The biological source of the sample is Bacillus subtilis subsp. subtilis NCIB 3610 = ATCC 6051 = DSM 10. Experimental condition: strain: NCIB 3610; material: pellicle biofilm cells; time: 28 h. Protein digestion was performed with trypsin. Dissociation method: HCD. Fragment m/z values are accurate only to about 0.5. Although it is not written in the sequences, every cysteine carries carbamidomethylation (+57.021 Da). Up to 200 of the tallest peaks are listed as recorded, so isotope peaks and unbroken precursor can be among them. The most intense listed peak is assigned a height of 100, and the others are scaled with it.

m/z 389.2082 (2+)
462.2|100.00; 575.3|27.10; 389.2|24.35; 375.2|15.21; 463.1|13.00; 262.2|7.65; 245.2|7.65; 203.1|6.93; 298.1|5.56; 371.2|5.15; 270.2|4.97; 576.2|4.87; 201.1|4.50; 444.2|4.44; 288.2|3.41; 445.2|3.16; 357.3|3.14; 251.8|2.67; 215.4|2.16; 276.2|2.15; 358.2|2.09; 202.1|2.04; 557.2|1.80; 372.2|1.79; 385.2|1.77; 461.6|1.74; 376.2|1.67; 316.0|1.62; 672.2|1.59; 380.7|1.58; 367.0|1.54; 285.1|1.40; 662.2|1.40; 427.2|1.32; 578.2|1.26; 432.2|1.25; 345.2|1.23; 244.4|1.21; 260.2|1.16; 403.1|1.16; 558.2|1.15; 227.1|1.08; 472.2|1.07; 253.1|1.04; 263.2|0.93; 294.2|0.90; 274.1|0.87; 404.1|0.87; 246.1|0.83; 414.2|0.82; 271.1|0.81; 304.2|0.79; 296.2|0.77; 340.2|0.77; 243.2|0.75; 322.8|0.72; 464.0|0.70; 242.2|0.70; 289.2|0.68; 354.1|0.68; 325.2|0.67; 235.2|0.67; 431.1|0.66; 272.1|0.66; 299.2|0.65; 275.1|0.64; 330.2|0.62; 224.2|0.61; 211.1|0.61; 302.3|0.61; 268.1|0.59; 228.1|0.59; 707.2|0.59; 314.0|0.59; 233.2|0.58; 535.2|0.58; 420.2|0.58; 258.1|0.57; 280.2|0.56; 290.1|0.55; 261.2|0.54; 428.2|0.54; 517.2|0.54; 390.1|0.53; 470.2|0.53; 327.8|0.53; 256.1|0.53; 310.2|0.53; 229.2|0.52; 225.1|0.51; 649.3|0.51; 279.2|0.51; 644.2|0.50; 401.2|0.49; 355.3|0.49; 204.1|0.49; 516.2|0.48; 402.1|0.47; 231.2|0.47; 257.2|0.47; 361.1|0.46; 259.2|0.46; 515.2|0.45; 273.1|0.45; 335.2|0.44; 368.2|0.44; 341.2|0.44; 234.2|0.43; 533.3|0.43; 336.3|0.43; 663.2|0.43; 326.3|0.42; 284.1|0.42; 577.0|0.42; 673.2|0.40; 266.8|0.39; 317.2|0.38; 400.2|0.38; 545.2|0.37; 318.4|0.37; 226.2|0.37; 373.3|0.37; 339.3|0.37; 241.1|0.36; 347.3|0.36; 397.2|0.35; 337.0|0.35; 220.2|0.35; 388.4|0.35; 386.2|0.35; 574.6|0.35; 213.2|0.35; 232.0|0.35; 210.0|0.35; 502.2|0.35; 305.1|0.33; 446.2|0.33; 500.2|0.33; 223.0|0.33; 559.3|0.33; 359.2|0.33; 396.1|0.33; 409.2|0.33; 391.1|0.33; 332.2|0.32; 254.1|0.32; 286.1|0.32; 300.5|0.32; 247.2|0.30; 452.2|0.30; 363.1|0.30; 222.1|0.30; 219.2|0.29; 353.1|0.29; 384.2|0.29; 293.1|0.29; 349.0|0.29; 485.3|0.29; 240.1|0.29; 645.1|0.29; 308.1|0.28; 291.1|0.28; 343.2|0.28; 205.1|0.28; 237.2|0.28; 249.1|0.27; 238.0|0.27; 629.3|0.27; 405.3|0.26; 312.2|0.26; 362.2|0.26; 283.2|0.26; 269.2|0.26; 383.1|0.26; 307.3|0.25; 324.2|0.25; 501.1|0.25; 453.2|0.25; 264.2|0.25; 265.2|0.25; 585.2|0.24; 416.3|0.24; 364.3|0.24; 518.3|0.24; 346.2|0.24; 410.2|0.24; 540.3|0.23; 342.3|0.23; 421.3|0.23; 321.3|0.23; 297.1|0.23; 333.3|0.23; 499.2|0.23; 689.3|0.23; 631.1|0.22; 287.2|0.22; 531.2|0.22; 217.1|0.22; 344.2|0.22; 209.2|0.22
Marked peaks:
m/z 262.2: y2
m/z 375.2: y3
m/z 462.2: y4
m/z 575.3: y5
m/z 203.1: b2
m/z 245.2: y2-NH3
m/z 357.3: y3-H2O
m/z 444.2: y4-H2O
m/z 298.1: b3-H2O
m/z 376.2: y3 M+1
m/z 463.1: y4 M+1
m/z 576.2: y5 M+1
Sequence: DSISLSR [99%]
Elemental formula: C31H56N10O13; Monoisotopic mass: 776.4028 Da; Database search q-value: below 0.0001; Observed mass: 776.402 Da; Order not shown by the fragments: D1-S2, S6-R7